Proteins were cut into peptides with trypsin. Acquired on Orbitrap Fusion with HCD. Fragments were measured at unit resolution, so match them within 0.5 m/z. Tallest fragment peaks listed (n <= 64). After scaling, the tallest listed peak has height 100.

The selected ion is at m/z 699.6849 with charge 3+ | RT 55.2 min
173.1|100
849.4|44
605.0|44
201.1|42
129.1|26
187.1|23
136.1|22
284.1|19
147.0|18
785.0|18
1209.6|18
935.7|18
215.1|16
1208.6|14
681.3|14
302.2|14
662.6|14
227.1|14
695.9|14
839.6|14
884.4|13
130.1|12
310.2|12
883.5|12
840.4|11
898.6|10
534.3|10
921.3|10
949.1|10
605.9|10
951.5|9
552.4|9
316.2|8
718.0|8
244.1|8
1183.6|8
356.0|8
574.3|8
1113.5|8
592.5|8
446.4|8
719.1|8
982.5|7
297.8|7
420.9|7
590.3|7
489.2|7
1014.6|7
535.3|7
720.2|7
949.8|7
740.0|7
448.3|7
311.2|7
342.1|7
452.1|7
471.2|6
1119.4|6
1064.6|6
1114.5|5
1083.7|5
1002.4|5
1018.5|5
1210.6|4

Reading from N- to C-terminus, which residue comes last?
K, that is, lysine.

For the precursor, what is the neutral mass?
2096.033 Da. Working: subtract the proton mass 1.00728 from the m/z, then multiply by 3.

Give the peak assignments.
y1 at 147.0; y2 at 310.2; y7 at 883.5; y8 at 982.5; y10 at 1208.6; y10(2+) at 605.0; y11(2+) at 662.6; y15(2+) at 898.6; y16(2+) at 949.1; b2 at 201.1; b3 at 302.2; b12(2+) at 681.3; y1-H2O at 129.1; y5-H2O at 590.3; b3-H2O at 284.1; a2 at 173.1; y14-NH3(2+) or y14-H2O(2+) at 840.4; Y immonium at 136.1

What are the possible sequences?
* SLTVEEDDPEVFKQAVYK [99%]

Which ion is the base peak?
m/z 173.1: a2, the first 2 residues (SL), charge 1+, minus CO.

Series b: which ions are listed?
b2, b3 and b12.

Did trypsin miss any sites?
1 skipped, after K13.

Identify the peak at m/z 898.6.
Peak at m/z 898.6, assigned y15(2+): the last 15 residues (VEEDDPEVFKQAVYK), charge 2+.